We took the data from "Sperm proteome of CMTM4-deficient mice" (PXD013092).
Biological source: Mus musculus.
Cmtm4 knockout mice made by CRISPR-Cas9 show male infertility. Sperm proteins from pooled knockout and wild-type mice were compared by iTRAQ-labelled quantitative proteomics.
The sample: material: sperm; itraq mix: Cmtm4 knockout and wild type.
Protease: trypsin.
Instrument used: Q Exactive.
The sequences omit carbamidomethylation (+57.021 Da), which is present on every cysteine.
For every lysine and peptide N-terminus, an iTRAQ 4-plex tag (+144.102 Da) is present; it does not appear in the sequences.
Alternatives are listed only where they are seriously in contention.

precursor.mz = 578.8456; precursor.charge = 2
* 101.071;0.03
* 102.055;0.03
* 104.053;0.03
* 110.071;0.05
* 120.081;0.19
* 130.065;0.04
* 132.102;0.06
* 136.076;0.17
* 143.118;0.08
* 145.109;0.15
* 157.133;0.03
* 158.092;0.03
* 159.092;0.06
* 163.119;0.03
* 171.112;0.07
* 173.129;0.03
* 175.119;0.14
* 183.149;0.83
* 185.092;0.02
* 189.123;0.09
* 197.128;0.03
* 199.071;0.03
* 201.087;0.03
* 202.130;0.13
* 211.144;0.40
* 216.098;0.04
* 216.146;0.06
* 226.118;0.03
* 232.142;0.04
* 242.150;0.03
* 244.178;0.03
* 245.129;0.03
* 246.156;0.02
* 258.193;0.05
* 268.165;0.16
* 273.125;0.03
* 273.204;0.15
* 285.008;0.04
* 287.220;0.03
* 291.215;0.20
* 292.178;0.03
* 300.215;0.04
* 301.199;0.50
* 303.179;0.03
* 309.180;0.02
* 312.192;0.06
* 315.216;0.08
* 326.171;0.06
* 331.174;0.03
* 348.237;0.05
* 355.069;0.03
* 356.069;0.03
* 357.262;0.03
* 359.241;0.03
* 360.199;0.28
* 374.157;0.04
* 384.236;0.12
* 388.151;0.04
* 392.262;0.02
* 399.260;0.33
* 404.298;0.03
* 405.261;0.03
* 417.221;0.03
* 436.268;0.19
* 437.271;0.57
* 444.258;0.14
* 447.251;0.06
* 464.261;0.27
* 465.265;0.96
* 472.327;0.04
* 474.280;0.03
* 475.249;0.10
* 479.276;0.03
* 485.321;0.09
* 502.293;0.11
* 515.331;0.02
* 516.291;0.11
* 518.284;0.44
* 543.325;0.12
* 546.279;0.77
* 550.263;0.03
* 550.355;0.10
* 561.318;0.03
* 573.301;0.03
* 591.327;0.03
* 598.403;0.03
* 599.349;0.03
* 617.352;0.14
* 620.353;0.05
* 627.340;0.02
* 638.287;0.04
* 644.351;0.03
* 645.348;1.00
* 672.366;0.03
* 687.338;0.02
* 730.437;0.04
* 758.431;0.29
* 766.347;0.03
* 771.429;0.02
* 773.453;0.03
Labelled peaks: 132.102 (y1); 189.123 (y2); 399.260 (y4); 232.142 (b1); 303.179 (b2); 360.199 (b3); 546.279 (b4); 645.348 (b5); 758.431 (b6); 171.112 (y2-18); 627.340 (b5-18); 518.284 (a4); 617.352 (a5); 730.437 (a6); 268.165 (int PIG); 159.092 (immonium W); 145.109 (tag ion)
Peptide: SAGWVIPIGL [near certain]
Molecular formula: C53[13C]3H89N12[15N]O13
Calculated mass: 1155.6774 Da
Error: -0.6 ppm
Matched intensity: 34%
Cleavages seen: 8 of 9
Specificity: one end was not made by the enzyme